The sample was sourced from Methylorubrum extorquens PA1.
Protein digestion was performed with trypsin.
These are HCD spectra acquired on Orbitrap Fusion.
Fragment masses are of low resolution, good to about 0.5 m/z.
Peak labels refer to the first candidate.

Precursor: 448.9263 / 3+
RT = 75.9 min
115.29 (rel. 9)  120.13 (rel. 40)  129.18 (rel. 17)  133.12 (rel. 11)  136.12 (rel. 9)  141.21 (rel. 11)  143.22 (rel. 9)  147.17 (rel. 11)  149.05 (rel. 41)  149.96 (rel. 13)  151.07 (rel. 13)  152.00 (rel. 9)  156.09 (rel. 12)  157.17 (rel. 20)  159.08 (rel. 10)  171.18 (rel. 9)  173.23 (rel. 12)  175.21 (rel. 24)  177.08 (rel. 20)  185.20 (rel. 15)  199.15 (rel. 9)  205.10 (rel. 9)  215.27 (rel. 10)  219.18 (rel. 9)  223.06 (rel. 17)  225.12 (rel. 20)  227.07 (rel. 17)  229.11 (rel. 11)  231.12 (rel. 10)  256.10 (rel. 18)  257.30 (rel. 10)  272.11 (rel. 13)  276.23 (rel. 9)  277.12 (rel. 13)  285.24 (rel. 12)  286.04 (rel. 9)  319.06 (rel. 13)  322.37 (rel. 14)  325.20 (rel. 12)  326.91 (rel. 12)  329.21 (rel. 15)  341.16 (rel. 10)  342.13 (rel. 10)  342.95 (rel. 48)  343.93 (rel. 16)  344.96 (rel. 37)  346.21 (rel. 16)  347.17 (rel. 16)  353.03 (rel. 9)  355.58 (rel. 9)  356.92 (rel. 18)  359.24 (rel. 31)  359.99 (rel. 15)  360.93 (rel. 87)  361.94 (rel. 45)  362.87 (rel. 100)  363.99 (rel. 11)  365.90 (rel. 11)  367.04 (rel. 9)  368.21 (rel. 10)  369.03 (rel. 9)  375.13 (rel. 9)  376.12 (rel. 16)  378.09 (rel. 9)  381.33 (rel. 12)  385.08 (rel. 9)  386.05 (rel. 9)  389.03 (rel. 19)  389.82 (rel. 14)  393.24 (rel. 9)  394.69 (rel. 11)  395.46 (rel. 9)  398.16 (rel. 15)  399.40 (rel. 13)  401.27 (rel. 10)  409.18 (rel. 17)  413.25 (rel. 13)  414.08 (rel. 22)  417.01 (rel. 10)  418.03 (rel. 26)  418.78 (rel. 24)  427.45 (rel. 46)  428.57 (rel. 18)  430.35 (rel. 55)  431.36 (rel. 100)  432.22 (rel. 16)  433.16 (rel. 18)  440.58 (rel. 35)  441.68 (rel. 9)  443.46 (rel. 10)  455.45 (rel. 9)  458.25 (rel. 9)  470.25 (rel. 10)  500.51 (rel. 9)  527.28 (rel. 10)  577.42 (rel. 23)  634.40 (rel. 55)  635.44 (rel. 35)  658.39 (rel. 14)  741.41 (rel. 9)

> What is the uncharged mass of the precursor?
1343.757 Da, calculated as (m/z − 1.00728) × 3.

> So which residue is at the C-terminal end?
R, that is, arginine.

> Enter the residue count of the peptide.
Residues: 14.

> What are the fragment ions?
* 120.13 = Imm-F
* 157.17 = a2 or y1-H2O
* 175.21 = y1
* 185.20 = b2
* 359.24 = y3
* 430.35 = y4
* 458.25 = b10^2
* 527.28 = b6
* 577.42 = y5
* 634.40 = y6

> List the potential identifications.
LAAAAEALGFAIAR - 99%

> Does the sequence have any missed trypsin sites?
No, none.

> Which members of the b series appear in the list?
b2, b6 and b10.

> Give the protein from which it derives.
Probable branched-chain-amino-acid aminotransferase (KEC54_22020, A0AAX3WCP0), residues 50 to 63; it is shared, with other genes numbering 1.

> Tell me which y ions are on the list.
y1, y3, y4, y5 and y6.